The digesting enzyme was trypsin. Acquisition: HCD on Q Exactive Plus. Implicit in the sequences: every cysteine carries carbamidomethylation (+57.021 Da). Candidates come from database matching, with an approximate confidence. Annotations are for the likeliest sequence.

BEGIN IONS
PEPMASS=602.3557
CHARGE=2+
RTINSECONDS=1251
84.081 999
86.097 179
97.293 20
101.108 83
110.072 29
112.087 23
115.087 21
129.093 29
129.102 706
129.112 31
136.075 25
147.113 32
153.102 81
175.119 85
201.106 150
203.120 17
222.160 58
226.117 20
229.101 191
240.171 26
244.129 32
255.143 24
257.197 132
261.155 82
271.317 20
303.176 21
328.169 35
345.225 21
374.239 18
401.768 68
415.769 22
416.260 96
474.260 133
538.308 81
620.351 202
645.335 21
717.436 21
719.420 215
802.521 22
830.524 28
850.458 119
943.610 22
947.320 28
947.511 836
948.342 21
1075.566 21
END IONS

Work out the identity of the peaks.
175.119  y(1) +R
303.176  y(3) +AG
416.260  y(4) +I
620.351  y(6) +GF
719.420  y(7) +V
850.458  y(8) +M
947.511  y(9) +P
474.260  y(9)++
538.308  y(10)++ +K
257.197  b(2) +KK
240.171  b(2)-NH3
101.108  a(1)
201.106  PM-CO internal
229.101  PM internal
328.169  PMV internal
84.081  imm K-NH3
86.097  imm L/I
112.087  imm R-NH3
129.112  imm R

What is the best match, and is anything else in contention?
KKPMVGFIAGR
Posterior probability: 0.99
Close rivals: none

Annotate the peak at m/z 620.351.
m/z 620.351 is identified as y(6), representing the last 6 residues (GFIAGR), charge 1+.

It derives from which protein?
Succinate--CoA ligase [ADP-forming] subunit alpha (sucD, A0A0H3C3C4), residues 231 to 241.

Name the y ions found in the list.
y1, y3, y4, y6, y7, y8, y9 and y10.

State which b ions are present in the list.
b2.